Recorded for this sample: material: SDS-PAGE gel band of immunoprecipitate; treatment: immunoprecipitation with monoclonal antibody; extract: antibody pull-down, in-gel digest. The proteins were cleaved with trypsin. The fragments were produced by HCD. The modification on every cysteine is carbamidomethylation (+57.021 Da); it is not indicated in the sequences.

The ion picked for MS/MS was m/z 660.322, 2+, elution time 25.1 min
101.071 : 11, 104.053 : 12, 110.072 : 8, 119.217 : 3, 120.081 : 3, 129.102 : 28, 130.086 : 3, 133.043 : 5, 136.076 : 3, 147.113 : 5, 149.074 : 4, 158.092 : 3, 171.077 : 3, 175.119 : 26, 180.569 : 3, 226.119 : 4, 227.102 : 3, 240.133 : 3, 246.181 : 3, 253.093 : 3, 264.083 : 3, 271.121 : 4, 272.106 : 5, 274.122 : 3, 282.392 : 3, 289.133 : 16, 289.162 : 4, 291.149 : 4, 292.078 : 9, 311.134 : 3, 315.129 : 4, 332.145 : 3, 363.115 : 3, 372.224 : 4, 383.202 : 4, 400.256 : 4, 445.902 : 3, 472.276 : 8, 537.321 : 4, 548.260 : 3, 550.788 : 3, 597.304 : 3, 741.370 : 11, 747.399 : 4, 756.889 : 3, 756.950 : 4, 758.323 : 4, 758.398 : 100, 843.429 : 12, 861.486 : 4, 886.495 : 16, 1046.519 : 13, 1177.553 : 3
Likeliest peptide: AAMCKPLMQNR (99%)
Intensity explained: 59%
Precursor neutral mass: 1318.629 Da
Order not fixed by the main ion series: P6-L7, M8-Q9
Marked peaks: 101.071 [imm(Q)], 104.053 [imm(M)], 133.043 [imm(C(cam))], 158.092 [y(1)-NH3], 175.119 [y(1)], 264.083 [internal MC-CO], 274.122 [b(3)], 289.133 [internal CK], 289.162 [y(2)], 292.078 [internal MC], 363.115 [internal AMC], 548.260 [y(4)], 741.370 [y(6)-NH3], 758.398 [y(6)], 886.495 [y(7)], 1046.519 [y(8)], 1177.553 [y(9)]